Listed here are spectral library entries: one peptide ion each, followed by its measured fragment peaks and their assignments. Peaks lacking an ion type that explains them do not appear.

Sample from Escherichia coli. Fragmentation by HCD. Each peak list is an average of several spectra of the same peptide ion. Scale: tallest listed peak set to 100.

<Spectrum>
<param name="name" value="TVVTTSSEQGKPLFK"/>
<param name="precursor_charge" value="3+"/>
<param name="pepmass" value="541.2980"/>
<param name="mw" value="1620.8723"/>
<masses>173.129 201.124 129.102 504.318 130.087 147.113 120.081 689.437 294.181 1120.593 183.113 611.330 800.468 1033.572 560.804 185.092 186.124 661.853 1221.643 817.484 711.382 358.213 517.288 203.102 258.109 211.144 946.534 171.077 314.183 240.098 189.087 183.150 217.082</masses>
<heights>100 34 25 23 14 13 12 10 9 8 8 7 7 7 6 6 5 4 4 4 4 4 4 3 3 3 3 3 3 3 2 2 2</heights>
<assignment>"a2" "b2" "y1-H2O" "y4" "y1-NH3" "y1" "F immonium" "y6" "y2" "y10" "b2-H2O" "y11^2" "y7-NH3" "y9" "y10^2" "internal TT-H2O" "internal GK" "y12^2" "y11" "y7" "y13^2" "internal PLF" "y9^2" "internal TT" "internal EQ" "internal PL" "y8" "internal TS-H2O" "internal QGK" "internal EQ-H2O" "internal TS" "internal PL-CO" "internal SE"</assignment>
</Spectrum>
Estimated confidence: 99%